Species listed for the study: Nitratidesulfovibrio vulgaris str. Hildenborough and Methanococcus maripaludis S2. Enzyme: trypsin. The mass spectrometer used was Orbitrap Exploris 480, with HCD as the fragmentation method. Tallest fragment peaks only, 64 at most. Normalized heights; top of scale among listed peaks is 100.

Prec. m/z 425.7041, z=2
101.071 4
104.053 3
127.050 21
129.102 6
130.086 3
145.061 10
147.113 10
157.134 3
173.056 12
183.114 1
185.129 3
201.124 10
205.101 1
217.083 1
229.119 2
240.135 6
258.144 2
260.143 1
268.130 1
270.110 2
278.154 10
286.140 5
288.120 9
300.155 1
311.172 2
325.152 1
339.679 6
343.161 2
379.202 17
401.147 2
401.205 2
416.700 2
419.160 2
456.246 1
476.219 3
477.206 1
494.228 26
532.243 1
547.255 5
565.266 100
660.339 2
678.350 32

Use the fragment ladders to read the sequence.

The precursor at m/z 425.7041, charge 2+, has a neutral mass of 849.394 Da.

For the y series, read from the C-terminus and start from water plus a proton (19.018):
y1 147.113: +128.095 = K
y2 278.154: +131.041 = M
y3 379.202: +101.048 = T
y4 494.228: +115.026 = D
y5 565.266: +71.038 = A
y6 678.350: +113.084 = L/I
Final y -> MH+: 172.05 = maybe D + G; order not shown

From a start of one proton (1.007), the b ions read from the N-terminal end:
b2 173.056: +172.049 = maybe D + G; order not shown
b3 286.140: +113.084 = L/I

What the steps support is <gap 172.049>LADTMK; they leave the rest open. Each L may be isoleucine.

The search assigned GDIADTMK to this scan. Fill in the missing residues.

172.049 = GD (calculated 172.048)
Total: 849.390 Da calculated, 849.394 Da from the precursor.

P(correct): 99%
Fragment matches: Imm-M 104.053, y1-H2O 129.102, y1-NH3 130.086, a2 145.061, y1 147.113, int(IA-CO) 157.134, b2 173.056, int(IA) 185.129, int(DI-CO) 201.124, int(DT) 217.083, int(DI) 229.119, a3 258.144, y2-H2O 260.143, b3-H2O 268.130, int(ADT-H2O) 270.110, y2 278.154, b3 286.140, int(ADT) 288.120, int(DIA) 300.155, y6^2 339.679, y3 379.202, int(IADT) 401.205, p-H2O^2 416.700, int(ADTM) 419.160, y4-H2O 476.219, y4-NH3 477.206, y4 494.228, y5-H2O 547.255, y5 565.266, y6-H2O 660.339, y6 678.350